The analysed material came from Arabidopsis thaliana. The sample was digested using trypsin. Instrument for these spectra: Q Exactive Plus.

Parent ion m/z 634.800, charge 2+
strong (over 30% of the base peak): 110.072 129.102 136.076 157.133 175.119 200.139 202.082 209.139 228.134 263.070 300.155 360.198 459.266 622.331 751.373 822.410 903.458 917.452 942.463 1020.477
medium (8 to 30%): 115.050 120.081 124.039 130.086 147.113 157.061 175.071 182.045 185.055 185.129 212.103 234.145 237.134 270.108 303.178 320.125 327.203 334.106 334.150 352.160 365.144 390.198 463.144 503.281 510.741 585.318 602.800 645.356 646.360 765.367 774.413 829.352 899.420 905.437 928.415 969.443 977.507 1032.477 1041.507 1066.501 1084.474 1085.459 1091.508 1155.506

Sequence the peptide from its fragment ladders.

Converting the precursor at m/z 634.800 (2+) to neutral mass gives 1267.585 Da.

y series from the C-terminal end, starting value H2O + H+ (19.018):
y1 175.119: +156.101 = R
y2 303.178: +128.059 = Q
y3 360.198: +57.020 = G
y4 459.266: +99.068 = V
y5 622.331: +163.065 = Y
y6 751.373: +129.042 = E
y7 822.410: +71.037 = A
y8 969.443: +147.033 = M(+15.99)
y9 1084.474: +115.031 = D
y10 1155.506: +71.032 = A
How far from the last y ion to MH+? 113.09 = L/I

Reading from the N-terminal end, the b series starts at a proton (1.007):
b2 185.129: +184.122 = maybe A + L/I; order not shown
b3 300.155: +115.026 = D

Matched peptide: LADM(ox)AEYVGQR. Calculated mass: 1267.587 Da. These steps cannot tell L from I.

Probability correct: 0.99
Marked peaks: 175.119 y(1), 303.178 y(2), 360.198 y(3), 459.266 y(4), 622.331 y(5), 751.373 y(6), 822.410 y(7), 969.443 y(8), 1084.474 y(9), 1155.506 y(10), 185.129 b(2), 300.155 b(3), 1020.477 y(9)-CH4SO, 1091.508 y(10)-CH4SO, 157.133 a(2), 602.800 parent-CH4SO++, 334.106 internal ADM(ox), 136.076 imm(Y)